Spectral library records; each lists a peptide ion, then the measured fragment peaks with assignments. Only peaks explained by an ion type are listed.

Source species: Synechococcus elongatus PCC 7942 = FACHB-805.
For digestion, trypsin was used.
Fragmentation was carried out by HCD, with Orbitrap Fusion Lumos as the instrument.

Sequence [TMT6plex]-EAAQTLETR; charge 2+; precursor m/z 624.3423
112.087 12 imm(R-NH3)
158.093 26 y1-NH3
175.119 97 y1
230.171 100 whole tag
259.141 17 y2-NH3
276.167 72 y2
331.219 22 a1
359.214 37 b1
430.251 15 b2
501.289 18 b3
615.341 7 precursor-H2O++
615.841 7 precursor-H2O++ iso1
629.347 24 b4
730.395 24 b5
818.437 8 y7
843.479 10 b6
872.449 16 y8-NH3
889.476 17 y8
955.486 9 b7-NH3
972.521 14 b7
Est. probability: 0.99

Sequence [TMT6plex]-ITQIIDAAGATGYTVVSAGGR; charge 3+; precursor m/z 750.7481
136.076 26 imm(Y)
155.082 5 int(AT-H2O)
158.093 5 y1-NH3
159.077 6 int(TG)
173.092 5 int(AT)
173.129 4 int(TV-CO)
175.119 10 y1
187.072 8 int(DA)
200.103 6 int(AAG)
201.124 6 int(TV)
212.103 8 int(TQ-H2O)
229.119 25 int(ID)
230.113 8 int(TQ)
230.170 10 whole tag
272.136 5 y3-NH3
289.162 7 y3
300.156 7 int(IDA)
304.129 5 int(TGY-H2O)
315.130 6 int(DAAG)
322.140 7 int(TGY)
342.203 11 int(IID)
343.254 10 b1
360.199 10 y4
430.205 5 y5-NH3
444.302 12 b2
447.231 31 y5
529.273 4 y6-NH3
546.300 36 y6
572.361 95 b3
645.368 23 y7
657.450 9 a4
668.419 6 b4-NH3
685.445 100 b4
746.416 42 y8
798.529 22 b5
909.479 23 y9
913.556 49 b6
966.501 54 y10
984.594 21 b7
1055.630 12 b8
1067.548 35 y11
1112.652 12 b9
1138.584 10 y12
1177.597 7 y13-H2O
1183.691 5 b10
1195.606 31 y13
1266.643 9 y14
1452.710 5 y16
Est. probability: 0.99

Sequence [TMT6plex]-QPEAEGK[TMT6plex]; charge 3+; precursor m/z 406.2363
173.092 4 int(EA-CO)
199.108 5 int(PE-CO)
201.087 3 int(EA)
217.153 4 y2++
227.103 5 int(PE)
230.171 25 whole tag
272.669 2 y3-H2O++
330.234 11 a1
358.229 100 b1
376.276 19 y1
433.298 61 y2
455.282 2 b2
544.330 9 y3-H2O
556.330 7 a3
562.340 19 y3
584.325 26 b3
615.367 2 y4-H2O
627.367 4 a4
633.378 12 y4
655.362 9 b4
Est. probability: 0.99

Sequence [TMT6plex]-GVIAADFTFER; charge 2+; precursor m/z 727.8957
112.087 10 imm(R-NH3)
120.081 86 imm(F)
158.093 13 y1-NH3
175.119 100 y1
221.129 7 int(FT-CO)
230.171 95 whole tag
249.124 12 int(FT)
258.109 6 int(AAD)
259.197 8 a1
277.118 9 int(FE)
287.136 14 y2-NH3
287.192 37 b1
304.162 7 y2
358.266 40 a2
386.260 53 b2
434.204 14 y3-NH3
451.230 8 y3
471.350 9 a3
499.345 37 b3
552.278 6 y4
570.382 33 b4
641.419 17 b5
699.347 72 y5
718.886 8 precursor-H2O++
756.447 89 b6
814.375 7 y6
903.514 19 b7
956.448 26 y8
986.552 10 b8-H2O
1004.561 17 b8
1168.600 7 y10
Est. probability: 0.99